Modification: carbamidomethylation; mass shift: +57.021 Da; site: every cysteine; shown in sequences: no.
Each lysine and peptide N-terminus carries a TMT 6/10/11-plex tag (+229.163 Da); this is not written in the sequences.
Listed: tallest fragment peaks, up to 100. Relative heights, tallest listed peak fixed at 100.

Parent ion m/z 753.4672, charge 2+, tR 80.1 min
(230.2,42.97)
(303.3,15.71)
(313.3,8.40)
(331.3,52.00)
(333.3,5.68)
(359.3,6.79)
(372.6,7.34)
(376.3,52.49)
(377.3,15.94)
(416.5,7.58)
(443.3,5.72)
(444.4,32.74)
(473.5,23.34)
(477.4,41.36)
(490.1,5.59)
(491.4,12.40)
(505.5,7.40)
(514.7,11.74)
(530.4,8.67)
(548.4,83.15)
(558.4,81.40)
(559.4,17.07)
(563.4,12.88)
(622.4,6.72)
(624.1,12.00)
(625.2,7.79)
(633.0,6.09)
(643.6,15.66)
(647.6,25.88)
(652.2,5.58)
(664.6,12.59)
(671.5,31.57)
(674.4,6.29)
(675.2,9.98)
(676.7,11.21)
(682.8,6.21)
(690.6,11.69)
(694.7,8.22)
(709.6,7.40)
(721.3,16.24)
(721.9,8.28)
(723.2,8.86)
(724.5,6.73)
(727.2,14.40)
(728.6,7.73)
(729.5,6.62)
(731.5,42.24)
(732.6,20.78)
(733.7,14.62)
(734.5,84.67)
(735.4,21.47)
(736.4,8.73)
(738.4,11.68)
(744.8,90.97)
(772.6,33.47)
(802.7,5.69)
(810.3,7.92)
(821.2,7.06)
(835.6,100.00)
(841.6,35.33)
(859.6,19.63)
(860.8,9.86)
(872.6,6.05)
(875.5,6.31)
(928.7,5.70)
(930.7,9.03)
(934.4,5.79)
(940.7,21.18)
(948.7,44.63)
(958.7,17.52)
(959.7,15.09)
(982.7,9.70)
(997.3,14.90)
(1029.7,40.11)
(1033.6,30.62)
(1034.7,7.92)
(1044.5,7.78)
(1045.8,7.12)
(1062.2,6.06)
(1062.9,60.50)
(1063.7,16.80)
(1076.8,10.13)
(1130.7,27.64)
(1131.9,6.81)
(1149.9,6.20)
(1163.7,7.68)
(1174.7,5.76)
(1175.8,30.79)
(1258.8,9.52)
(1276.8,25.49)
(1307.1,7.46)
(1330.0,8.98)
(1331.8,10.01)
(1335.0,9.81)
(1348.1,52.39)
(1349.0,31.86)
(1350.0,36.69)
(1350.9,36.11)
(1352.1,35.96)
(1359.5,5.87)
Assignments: a1 (303.3); b1 (331.3); y1 (376.3); y1 iso1 (377.3); a2 (416.5); b2 (444.4); y2 (477.4); a3 or y3-H2O (530.4); y3 (548.4); b3 (558.4); b3 iso1 (559.4); a4 (643.6); y4 (647.6); b4 (671.5); y5 (734.5); y5 iso1 (735.4); parent-H2O++ (744.8); b5 (772.6); y6 (835.6); b6-H2O (841.6); b6 (859.6); y7-H2O or a7 (930.7); b7-H2O (940.7); y7 (948.7); b7 (958.7); b8 (1029.7); y8 (1062.9); y8 iso1 (1063.7); b9 (1130.7); b9 iso1 (1131.9); y9 (1175.8)
Match: TLNLTSVATK, 99%
Mods: only the fixed ones
Calculated monoisotopic mass: 1504.9230 Da
Intensity explained: 56%
Backbone bonds with an ion: 9 of 9
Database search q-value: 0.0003
Protein match: LIM domain only 7 (Lmo7, F6VG99)
Location: 1015-1024
Organism: Mus musculus
Precursor neutral mass: 1504.920 Da
Residues the ladder does not order: none

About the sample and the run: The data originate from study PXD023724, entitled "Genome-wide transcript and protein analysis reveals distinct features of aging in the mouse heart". Species: Mus musculus. Sample details: strain: Diversity Outbred; material: heart; mixed in run: 10 mice of ages 6, 12 and 18 months, both sexes. Digested with trypsin. Instrument used: Orbitrap Fusion. Fragmentation used: CID. The fragment scans are low resolution (about ±0.5 m/z).